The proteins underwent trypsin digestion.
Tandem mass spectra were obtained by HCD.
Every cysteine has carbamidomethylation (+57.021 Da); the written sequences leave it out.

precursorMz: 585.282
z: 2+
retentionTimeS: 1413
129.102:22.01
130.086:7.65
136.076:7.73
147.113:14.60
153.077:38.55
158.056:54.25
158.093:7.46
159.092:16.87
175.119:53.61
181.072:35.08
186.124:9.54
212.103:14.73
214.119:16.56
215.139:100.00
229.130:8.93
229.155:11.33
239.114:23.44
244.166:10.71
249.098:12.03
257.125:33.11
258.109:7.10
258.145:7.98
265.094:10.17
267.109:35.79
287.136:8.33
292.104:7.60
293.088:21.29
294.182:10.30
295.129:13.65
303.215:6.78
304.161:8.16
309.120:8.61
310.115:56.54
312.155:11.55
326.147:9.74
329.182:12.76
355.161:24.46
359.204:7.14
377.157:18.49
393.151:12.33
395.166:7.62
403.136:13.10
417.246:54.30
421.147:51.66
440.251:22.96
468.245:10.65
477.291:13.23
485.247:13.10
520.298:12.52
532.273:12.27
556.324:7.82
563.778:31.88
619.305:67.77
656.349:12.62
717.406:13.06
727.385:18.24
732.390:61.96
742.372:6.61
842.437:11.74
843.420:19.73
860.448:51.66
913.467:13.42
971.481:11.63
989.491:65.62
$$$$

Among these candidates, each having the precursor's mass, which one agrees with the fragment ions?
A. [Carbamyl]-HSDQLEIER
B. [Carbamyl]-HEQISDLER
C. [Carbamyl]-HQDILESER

B ([Carbamyl]-HEQISDLER). Count of matched b and y ions: 6 for A, 10 for B and 4 for C.

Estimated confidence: near certain, 99%
Peak annotations: 619.31 [y5] | 989.49 [y8] | 732.39 [y6] | 310.12 [b2] | 417.25 [y3] | 175.12 [y1] | 421.15 [b3-NH3] | 860.45 [y7] | 153.08 [a1] | 181.07 [b1] | 843.42 [y7-NH3] | 329.18 [QIS internal] | 532.27 [y4] | 842.44 [y7-H2O] | 971.48 [y8-H2O] | 287.14 [y2-NH3] | 304.16 [y2] | 292.10 [b2-H2O] | 158.09 [y1-NH3] | 258.11 [EQ internal]